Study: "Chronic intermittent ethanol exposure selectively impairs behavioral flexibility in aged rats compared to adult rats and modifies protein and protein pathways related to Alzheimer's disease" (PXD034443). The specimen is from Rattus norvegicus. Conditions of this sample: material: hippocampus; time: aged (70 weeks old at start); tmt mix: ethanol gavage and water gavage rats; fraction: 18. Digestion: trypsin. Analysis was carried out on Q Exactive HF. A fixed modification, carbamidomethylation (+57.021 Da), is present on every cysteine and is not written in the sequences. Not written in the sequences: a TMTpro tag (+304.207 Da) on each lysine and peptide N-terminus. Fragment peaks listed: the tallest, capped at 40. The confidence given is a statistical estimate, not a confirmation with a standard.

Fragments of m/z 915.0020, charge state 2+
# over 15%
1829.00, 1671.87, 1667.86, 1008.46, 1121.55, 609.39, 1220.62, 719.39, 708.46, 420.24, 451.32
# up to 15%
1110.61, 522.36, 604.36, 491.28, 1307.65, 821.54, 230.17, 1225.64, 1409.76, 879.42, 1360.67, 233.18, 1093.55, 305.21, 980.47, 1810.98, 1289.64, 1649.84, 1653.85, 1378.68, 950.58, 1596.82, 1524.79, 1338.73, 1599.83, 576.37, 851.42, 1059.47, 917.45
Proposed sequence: DALDCEIVSAK
How sure: confident
Modifications: only the fixed ones; Calculated monoisotopic mass: 1827.9897 Da; Mass error: -0.2 ppm; Bond coverage: 10 of 10; Source protein: Adenylyl cyclase-associated protein 2 (Cap2, P52481); Protein's organism: Rattus norvegicus; Neutral mass: 1827.989 Da
Fragment matches: prec (1829.00) | b6 (1008.46) | b7 (1121.55) | y3 (609.39) | b8 (1220.62) | b4 (719.39) | y4 (708.46) | b1 (420.24) | y1 (451.32) | y7 (1110.61) | y2 (522.36) | b3 (604.36) | b2 (491.28) | b9 (1307.65) | y5 (821.54) | y8 (1225.64) | y10 (1409.76) | b5 (879.42) | b10-H2O (1360.67) | a7 (1093.55) | tag ion (305.21) | a6 (980.47) | b9-H2O (1289.64) | b10 (1378.68) | y6 (950.58) | y9 (1338.73) | a3 (576.37) | a5 (851.42)